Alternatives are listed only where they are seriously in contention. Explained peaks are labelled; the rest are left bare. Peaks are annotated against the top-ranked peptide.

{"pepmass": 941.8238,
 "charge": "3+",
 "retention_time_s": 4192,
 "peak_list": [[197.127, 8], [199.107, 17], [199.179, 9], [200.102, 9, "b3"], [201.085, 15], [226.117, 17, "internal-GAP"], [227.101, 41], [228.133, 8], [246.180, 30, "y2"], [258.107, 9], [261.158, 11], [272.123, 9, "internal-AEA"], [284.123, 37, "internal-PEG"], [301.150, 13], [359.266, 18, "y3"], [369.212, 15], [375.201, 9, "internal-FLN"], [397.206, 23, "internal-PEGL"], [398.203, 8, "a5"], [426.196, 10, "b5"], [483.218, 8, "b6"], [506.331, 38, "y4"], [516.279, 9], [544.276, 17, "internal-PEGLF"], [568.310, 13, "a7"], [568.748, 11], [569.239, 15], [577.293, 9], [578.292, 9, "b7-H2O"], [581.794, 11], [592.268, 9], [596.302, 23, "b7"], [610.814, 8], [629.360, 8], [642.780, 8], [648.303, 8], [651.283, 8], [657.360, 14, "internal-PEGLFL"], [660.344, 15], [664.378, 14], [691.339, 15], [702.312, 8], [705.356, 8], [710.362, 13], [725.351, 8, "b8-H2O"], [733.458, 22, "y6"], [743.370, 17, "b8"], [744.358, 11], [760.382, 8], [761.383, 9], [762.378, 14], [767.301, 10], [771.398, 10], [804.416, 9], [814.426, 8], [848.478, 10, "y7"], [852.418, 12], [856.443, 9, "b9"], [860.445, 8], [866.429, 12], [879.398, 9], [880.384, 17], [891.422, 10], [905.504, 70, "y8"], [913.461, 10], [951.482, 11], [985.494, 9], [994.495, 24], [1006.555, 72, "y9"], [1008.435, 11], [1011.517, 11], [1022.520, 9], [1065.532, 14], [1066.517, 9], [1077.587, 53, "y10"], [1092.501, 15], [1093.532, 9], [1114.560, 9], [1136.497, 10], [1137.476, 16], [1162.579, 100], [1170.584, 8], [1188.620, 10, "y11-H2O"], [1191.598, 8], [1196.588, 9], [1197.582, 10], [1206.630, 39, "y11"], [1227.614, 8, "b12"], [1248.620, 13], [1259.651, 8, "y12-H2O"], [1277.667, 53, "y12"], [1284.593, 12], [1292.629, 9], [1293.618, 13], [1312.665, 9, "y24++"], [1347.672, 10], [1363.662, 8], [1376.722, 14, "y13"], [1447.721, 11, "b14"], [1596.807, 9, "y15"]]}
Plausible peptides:
1) AGAPEGLFLNKEGYVAEATGDNIFIVK: confident, 99%
Elemental formula: C129H199N31O40; Calculated monoisotopic mass: 2822.4491 Da; Error: +0.2 ppm; Share of listed intensity explained: 46%; Backbone bonds with an ion: 18 of 26; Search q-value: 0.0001
Probable co-eluting peptide: HADNNVDIQEFMVM(ox)PAGASDFASALR, charge 3, m/z 941.43; its peaks: 651.283 [b6], 664.378 [y6], 866.429 [y8], 994.495 [y10], 1065.532 [y11], 1136.497 [b10], 1162.579 [y12]

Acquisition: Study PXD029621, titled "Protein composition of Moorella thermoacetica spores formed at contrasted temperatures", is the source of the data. Derived from Moorella thermoacetica ATCC 39073. Experimental condition: strain: ATCC 39073; material: spores; treatment: sporulation at 55 °C; medium: meat liver agar; extract: total spore protein extract. The protein sample was treated with trypsin for digestion. Instrument: Exactive Plus (fragmentation by HCD).